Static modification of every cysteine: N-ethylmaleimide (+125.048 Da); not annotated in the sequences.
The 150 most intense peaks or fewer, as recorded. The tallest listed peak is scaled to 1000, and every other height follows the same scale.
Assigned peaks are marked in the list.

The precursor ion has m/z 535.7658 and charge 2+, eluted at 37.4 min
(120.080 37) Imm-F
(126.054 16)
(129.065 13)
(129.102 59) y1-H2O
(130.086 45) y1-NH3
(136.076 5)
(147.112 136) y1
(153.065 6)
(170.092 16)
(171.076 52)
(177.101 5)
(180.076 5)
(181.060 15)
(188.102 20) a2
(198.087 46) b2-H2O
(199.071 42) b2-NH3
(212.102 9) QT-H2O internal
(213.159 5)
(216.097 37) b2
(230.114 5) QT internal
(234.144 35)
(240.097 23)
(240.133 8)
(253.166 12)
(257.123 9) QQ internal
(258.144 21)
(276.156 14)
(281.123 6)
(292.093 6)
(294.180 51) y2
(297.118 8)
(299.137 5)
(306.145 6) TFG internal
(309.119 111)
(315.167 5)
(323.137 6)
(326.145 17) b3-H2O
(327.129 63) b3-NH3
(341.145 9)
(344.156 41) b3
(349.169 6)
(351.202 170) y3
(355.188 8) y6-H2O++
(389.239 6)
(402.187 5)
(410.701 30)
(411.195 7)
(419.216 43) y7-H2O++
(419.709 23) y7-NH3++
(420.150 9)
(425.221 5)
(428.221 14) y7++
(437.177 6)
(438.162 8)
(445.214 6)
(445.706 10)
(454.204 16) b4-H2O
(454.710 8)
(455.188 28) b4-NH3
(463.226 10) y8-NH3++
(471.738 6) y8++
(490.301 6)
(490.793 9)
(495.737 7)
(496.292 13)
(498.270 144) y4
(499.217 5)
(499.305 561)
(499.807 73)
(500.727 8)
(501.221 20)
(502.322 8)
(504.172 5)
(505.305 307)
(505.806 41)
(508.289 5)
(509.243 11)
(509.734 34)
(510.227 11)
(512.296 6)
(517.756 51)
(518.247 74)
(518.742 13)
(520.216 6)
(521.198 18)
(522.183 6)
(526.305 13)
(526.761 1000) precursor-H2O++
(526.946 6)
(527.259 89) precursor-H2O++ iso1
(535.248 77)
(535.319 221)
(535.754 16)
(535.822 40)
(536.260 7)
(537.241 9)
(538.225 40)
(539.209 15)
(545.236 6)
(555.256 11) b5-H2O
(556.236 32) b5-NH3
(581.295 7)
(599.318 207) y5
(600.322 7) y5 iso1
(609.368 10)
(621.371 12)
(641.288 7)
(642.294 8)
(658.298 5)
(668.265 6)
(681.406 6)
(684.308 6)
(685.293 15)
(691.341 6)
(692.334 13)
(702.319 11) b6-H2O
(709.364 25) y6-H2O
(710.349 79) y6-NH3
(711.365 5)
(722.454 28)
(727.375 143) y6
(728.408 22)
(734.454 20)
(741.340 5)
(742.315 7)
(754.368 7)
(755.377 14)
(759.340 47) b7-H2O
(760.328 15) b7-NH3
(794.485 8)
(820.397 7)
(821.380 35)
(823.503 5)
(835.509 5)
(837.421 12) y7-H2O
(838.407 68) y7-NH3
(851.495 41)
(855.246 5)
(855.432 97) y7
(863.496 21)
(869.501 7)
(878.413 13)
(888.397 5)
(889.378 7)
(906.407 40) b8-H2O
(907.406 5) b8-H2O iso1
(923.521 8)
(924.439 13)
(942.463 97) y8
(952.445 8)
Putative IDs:
  QSQQTFGFK (0.99)
PTMs: none; Formula: C48H71N13O15; Matched intensity: 54%

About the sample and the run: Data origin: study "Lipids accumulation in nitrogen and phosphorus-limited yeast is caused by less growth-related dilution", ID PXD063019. The study covers Yarrowia lipolytica and Rhodotorula toruloides. Conditions of this sample: strain: IFO0880; material: cells; method: label-free data-dependent acquisition, Orbitrap Fusion Lumos. Cleavage enzyme: trypsin. Dissociation method: HCD.